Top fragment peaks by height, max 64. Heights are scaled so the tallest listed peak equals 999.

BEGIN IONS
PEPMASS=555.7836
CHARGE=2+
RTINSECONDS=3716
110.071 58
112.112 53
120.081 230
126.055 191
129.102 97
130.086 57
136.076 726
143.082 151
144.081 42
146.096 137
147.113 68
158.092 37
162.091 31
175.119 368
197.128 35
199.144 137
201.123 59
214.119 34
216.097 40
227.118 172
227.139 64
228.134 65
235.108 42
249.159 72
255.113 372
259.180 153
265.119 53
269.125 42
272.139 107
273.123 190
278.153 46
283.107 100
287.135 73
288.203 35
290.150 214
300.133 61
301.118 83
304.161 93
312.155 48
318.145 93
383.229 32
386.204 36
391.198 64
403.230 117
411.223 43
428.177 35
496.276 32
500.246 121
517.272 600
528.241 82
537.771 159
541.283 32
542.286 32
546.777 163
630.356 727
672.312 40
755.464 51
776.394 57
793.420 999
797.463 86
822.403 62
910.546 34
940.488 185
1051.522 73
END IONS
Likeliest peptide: (+42.01)-QFYINVER
Certainty: almost certain
Modified residues: acetylation on the N-terminus
Chemical formula: C51H75N13O15
Calculated mass: 1109.5506 Da
Matched intensity: 62%
Neutral mass: 1109.553 Da
Order not fixed by the main ion series: none
Assignments: y6 (793.420) | y5 (630.356) | Imm-Y (136.076) | y4 (517.272) | y1 (175.119) | Imm-F (120.081) | a2 (290.150) | y7 (940.488) | prec-H2O^2+ (546.777) | a1 (143.082) | y4-NH3 (500.246) | y3 (403.230) | b2 (318.145) | y2 (304.161) | b2-NH3 (301.118) | y2-NH3 (287.135) | int IN (228.134) | int YIN (391.198) | b2-H2O (300.133) | y6-NH3 (776.394) | y1-NH3 (158.092) | y3-NH3 (386.204) | int NV (214.119)

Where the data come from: Organism: Homo sapiens. Experimental condition: clinical group: histologically normal; time: adult; material: testis; extract: SDS-PAGE gel protein fractionation; method: gel fractionation, LTQ Orbitrap Elite; fraction: 15. Proteins were subjected to digestion with trypsin. Fragmentation was done with HCD.